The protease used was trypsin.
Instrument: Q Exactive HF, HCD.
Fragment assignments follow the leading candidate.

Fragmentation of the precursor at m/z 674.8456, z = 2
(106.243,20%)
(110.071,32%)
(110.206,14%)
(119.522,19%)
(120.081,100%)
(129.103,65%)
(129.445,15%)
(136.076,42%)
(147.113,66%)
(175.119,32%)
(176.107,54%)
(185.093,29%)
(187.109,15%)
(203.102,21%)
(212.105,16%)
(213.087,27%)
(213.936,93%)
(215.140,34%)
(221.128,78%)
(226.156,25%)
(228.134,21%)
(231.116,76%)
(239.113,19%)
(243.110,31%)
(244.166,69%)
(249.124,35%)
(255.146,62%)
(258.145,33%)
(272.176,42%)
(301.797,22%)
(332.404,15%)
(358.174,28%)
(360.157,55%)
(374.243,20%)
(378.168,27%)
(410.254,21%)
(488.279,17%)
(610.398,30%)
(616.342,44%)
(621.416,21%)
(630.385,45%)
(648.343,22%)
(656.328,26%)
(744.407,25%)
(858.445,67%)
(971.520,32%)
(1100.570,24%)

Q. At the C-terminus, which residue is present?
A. Lysine [K].

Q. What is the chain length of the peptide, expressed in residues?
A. 11 residues long.

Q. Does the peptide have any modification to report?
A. No, nothing to report.

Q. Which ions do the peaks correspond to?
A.
y1: 147.113
y3: 374.243
y5: 616.342
y6: 744.407
y7: 858.445
y8: 971.520
y9: 1100.570
b2: 249.124
b3: 378.168
y1-H2O: 129.103
y2-NH3: 258.145
b2-H2O: 231.116
b3-H2O: 360.157
a2: 221.128
imm(F): 120.081

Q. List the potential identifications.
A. FTELNQNQVQK (99%)

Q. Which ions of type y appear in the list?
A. y1, y3, y5, y6, y7, y8 and y9.

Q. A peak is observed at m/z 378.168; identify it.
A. The signal at m/z 378.168 corresponds to b3, namely the first 3 residues (FTE), charge 1+.